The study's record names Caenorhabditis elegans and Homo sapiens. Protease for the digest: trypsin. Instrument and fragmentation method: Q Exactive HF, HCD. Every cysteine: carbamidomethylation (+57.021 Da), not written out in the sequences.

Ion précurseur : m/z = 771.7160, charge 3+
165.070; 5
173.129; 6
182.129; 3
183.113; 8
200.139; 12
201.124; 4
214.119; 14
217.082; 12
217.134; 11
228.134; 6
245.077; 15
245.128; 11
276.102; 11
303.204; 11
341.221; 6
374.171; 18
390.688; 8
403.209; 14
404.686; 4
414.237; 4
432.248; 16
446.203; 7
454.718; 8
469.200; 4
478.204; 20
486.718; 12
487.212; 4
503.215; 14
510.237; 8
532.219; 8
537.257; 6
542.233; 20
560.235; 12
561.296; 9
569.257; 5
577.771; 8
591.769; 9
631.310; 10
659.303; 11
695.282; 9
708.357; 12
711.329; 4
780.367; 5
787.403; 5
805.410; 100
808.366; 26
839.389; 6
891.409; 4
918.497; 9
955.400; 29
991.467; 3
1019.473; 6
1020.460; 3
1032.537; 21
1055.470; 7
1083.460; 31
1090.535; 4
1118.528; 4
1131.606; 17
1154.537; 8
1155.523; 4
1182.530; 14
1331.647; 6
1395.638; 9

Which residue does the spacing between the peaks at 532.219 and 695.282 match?
A difference of 163.063 is observed; it matches tyrosine (Y), residue mass 163.063.

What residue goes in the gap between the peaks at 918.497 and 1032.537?
Here the gap is 114.040, a match for asparagine (N) with its residue mass of 114.043.

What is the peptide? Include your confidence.
DEMRYLM(+15.99)QVVNIPFEEGVK
ID confidence: high, 99%

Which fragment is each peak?
- 805.410: y7+
- 1083.460: b8+
- 955.400: b7+
- 808.366: b6+
- 1032.537: y9+
- 478.204: b7++
- 542.233: b8++
- 374.171: int PFE
- 1131.606: y10+
- 432.248: y4+
- 245.077: b2+
- 1182.530: b9+
- 403.209: y7++
- 503.215: int PFEE
- 214.119: int VN
- 708.357: y6+
- 200.139: int QV-CO
- 217.082: a2+
- 560.235: int PFEEG
- 217.134: int PF-CO
- 245.128: int PF
- 276.102: int M(+15.99)Q
- 303.204: y3+
- 659.303: int PFEEGV
- 918.497: y8+
- 695.282: b5+
- 1395.638: b11+
- 591.769: b9++
- 1154.537: a9+
- 532.219: b4+
- 1055.470: a8+
- 228.134: int QV
- 1331.647: b11-CH4SO+
- 787.403: y7-H2O+
- 780.367: a6+
- 891.409: b7-CH4SO+
- 469.200: b7-H2O++
- 1118.528: b9-CH4SO+
- 404.686: b6++
- 414.237: y4-H2O+

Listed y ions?
y3, y4, y6, y7, y8, y9 and y10.

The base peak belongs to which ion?
mz=805.410; ion=y7+; description=the last 7 residues (PFEEGVK), charge 1+

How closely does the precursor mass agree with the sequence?
Compared with the calculated m/z (771.7133), the error amounts to +3.5 ppm.